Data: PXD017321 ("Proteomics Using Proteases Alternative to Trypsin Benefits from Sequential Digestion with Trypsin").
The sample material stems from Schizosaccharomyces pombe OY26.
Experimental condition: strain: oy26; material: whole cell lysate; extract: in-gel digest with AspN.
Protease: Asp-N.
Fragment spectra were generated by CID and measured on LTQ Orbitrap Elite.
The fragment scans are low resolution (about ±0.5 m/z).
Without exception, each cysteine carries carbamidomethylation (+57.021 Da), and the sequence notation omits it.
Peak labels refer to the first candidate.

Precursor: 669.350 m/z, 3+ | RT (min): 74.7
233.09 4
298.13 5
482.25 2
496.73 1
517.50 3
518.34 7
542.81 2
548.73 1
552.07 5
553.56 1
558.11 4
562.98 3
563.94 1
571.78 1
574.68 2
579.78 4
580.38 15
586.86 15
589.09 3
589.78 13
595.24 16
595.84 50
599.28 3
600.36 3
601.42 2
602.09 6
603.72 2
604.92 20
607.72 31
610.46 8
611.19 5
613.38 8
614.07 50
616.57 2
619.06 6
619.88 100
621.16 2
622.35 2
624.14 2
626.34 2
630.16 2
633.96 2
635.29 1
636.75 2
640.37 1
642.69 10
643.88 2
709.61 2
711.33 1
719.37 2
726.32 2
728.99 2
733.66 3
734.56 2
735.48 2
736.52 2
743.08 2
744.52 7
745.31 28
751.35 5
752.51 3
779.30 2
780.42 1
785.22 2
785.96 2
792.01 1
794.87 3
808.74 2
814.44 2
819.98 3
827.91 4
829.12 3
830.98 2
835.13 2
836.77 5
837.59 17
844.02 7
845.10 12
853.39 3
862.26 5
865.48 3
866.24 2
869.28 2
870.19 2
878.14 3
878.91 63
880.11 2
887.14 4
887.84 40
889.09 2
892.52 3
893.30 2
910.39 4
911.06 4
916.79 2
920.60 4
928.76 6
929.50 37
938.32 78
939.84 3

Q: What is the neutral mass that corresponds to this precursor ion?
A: In daltons, 2005.028, from (m/z − 1.00728) × 3.

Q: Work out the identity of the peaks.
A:
233.09	y2 +TI
518.34	y5 +PST
607.72	y17^3
610.46	b11^2
745.31	b14^2 +PTA
887.84	b17^2 +PST
938.32	b18^2 +T

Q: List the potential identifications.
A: DAPPVFKNVNHPTAPSTTI (prob. 98%)